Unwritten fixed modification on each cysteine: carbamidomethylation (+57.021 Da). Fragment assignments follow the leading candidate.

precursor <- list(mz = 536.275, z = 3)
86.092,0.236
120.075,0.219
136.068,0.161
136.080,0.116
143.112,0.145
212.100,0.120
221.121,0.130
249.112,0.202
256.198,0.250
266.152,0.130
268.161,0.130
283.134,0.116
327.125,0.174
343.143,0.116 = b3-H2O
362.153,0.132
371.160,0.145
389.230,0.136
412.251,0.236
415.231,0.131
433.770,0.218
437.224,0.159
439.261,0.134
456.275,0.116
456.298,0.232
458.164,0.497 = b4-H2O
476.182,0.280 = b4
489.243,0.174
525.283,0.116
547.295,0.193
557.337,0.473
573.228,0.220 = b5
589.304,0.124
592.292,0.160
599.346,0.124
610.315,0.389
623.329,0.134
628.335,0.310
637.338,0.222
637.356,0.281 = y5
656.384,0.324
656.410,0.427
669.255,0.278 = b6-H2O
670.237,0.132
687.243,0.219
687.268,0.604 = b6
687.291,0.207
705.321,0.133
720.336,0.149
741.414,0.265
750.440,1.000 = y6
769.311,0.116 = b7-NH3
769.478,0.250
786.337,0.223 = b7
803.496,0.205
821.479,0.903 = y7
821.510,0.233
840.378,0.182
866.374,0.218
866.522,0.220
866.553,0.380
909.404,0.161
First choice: QMTDPNVALTFLEK
Confidence in the match: 0.90
Mods: none; Molecular formula: C71H115N17O23S; Bond coverage: 6 of 13; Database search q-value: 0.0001; Source protein: 26S proteasome non-ATPase regulatory subunit 13 (PSMD13, Q9UNM6); Organism: Homo sapiens; Observed mass: 1605.803 Da

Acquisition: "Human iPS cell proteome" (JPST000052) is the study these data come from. The sample under study is from Homo sapiens. Proteome profiling of a human induced pluripotent stem cell line by one-shot nano LC-MS/MS using meter-scale monolithic silica capillary columns. The study assesses the depth and speed of single-run proteome analysis rather than comparing biological conditions. Recorded for this sample: strain: 201B7 (induced pluripotent stem cell line); material: cells. enzyme=trypsin. The peptides were measured on TripleTOF 5600.